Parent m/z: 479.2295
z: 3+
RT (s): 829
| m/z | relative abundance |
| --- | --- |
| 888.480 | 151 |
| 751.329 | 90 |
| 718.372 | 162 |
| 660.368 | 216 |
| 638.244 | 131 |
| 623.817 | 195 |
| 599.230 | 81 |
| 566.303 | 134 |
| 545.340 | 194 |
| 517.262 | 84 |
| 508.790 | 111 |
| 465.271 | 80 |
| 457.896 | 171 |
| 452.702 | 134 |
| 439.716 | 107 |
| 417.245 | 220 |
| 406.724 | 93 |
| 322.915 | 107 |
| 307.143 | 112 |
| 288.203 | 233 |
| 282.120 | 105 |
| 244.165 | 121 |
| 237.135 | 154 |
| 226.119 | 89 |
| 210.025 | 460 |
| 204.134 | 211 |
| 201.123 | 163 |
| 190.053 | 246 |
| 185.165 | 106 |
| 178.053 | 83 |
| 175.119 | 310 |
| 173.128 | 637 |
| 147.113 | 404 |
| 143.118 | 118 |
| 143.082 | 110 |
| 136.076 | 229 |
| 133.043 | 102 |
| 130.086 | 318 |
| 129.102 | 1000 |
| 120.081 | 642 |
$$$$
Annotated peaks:
- y(1), 175.119
- y(2), 288.203
- y(3), 417.245
- y(4), 545.340
- y(5), 660.368
- y(7), 888.480
- y(8)^2, 508.790
- y(9)^2, 566.303
- y(10)^2, 623.817
- b(1), 190.053
- b(5)-CH4SO, 599.230
- parent-CH4SO^3, 457.896
Possible peptides:
- [+42.0106]-M[+15.9949]DDKDIDKELR, probability 99%
PTMs: acetylation on the N-terminus and oxidation on M1
Error: +0.4 ppm
Intensity explained: 27%

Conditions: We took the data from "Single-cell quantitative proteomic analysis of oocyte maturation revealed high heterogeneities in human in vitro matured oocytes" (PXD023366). The sample was prepared from Homo sapiens. Digestion enzyme: trypsin. MS/MS on Q Exactive HF, fragmentation by HCD.